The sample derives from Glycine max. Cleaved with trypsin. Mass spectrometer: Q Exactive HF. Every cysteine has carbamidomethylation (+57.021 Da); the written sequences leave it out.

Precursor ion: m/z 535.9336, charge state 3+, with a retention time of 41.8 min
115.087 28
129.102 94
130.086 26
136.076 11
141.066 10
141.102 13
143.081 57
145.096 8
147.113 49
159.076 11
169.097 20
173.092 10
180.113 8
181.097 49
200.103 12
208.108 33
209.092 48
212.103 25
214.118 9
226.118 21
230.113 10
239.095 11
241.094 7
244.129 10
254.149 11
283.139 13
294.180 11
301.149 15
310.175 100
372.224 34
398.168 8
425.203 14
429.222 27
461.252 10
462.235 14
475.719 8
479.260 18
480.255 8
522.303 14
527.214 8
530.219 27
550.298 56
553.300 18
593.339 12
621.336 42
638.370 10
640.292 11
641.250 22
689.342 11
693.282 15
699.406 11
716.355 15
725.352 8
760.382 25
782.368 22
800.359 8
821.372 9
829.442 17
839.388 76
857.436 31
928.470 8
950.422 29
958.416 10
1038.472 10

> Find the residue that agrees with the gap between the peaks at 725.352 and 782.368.
They sit 57.016 apart, and that matches glycine (G) (residue mass 57.021).

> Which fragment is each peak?
y1+	147.113
y2+	310.175
y3+	425.203
y4+	553.300
y6+	725.352
y7+	782.368
y8+	839.388
b2+	226.118
y1-H2O+	129.102
y1-NH3+	130.086
y8-H2O+	821.372
y9-NH3+	950.422
y9-NH3++	475.719
b2-H2O+	208.108
b2-NH3+	209.092
b5-H2O+	479.260
b6-H2O+	550.298
b7-H2O+	621.336
b14-NH3++	640.292
internal AA-CO	115.087
internal GT-H2O	141.066
internal AA	143.081
internal TA-CO	145.096
internal GT	159.076
internal TA	173.092
internal AQ	200.103
internal GTA-H2O	212.103
internal GTA	230.113
internal DK	244.129
internal GDK	301.149
immonium Y	136.076

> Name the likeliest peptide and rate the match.
QPIGTAAQGGGDKDYK (confident, 99%)
Further peaks fit a co-eluting peptide: KLIGATDPQK, 2+, precursor 535.81. Ions: y3+ 372.224, b7+ 699.406, y7+ 716.355, y8+ 829.442